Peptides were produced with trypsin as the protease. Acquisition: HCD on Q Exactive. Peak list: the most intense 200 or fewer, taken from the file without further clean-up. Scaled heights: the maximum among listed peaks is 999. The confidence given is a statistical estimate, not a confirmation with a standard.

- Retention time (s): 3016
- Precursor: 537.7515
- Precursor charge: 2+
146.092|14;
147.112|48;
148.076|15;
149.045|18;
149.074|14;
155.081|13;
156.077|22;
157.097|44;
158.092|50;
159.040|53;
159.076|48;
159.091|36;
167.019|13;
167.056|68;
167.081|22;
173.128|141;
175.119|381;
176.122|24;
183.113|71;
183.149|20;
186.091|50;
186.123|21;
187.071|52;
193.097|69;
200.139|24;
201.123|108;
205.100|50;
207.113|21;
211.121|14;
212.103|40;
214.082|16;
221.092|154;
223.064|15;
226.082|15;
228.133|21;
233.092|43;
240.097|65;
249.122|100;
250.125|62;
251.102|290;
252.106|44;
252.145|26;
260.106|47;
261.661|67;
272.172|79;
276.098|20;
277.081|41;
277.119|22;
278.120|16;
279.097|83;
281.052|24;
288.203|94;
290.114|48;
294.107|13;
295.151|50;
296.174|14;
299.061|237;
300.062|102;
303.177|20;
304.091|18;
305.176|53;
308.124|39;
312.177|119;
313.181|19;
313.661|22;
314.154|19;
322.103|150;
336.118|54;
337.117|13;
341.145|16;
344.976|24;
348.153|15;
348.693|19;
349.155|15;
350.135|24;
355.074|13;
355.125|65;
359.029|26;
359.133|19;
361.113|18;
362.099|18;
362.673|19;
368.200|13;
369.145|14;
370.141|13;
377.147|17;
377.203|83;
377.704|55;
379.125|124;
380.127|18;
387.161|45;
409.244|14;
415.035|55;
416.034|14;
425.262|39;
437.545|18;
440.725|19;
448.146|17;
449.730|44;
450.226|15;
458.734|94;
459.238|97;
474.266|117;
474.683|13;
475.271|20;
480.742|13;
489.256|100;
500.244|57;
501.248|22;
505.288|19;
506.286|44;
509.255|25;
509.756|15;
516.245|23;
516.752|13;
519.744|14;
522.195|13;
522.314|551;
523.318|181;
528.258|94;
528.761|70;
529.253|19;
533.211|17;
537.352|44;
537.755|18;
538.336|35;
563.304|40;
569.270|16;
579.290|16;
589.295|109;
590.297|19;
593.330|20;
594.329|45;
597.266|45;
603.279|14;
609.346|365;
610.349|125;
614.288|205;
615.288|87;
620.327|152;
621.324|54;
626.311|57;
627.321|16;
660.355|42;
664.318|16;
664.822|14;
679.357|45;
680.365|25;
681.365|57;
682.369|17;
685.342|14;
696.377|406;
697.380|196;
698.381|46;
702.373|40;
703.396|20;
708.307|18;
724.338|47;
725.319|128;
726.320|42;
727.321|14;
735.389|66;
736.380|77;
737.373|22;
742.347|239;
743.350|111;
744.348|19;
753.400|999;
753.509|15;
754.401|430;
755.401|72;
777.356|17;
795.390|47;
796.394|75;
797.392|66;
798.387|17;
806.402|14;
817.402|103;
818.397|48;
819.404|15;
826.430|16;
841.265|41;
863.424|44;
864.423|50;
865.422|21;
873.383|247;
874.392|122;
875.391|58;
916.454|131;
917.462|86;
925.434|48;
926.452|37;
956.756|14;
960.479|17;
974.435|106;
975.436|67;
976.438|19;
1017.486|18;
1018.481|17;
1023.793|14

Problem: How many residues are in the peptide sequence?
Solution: Residue count: 9.

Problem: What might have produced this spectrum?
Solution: (carb)-DYGSSPLHR
Confidence in the match: probable

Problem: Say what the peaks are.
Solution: 158.092 y1-NH3, 159.040 b1, 175.119 y1, 176.122 y1 13C, 193.097 YG-CO internal, 221.092 YG internal, 261.661 y4^2, 290.114 YGS-H2O internal, 294.107 a2, 295.151 y2-NH3, 296.174 y5-H2O^2, 304.091 b2-H2O, 305.176 y5^2, 308.124 YGS internal, 312.177 y2, 313.181 y2 13C, 322.103 b2, 348.693 y6^2, 361.113 b3-H2O, 368.200 y7-H2O^2, 377.203 y7^2, 377.704 y7^2 13C, 379.125 b3, 380.127 b3 13C, 425.262 y3, 448.146 b4-H2O, 449.730 y8-H2O^2, 450.226 y8-NH3^2, 458.734 y8^2, 459.238 y8^2 13C, 505.288 y4-NH3, 522.314 y4, 523.318 y4 13C, 537.755 p^2, 609.346 y5, 610.349 y5 13C, 679.357 y6-NH3, 680.365 y6-NH3 13C, 696.377 y6, 697.380 y6 13C, 698.381 y6 13C2, 735.389 y7-H2O, 753.400 y7, 754.401 y7 13C, 755.401 y7 13C2, 916.454 y8, 917.462 y8 13C

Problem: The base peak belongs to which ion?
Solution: At m/z 753.400: y7, corresponding to the last 7 residues (GSSPLHR), charge 1+.

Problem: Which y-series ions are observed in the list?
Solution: y1, y2, y3, y4, y5, y6, y7 and y8.

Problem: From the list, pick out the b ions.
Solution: b1, b2 and b3.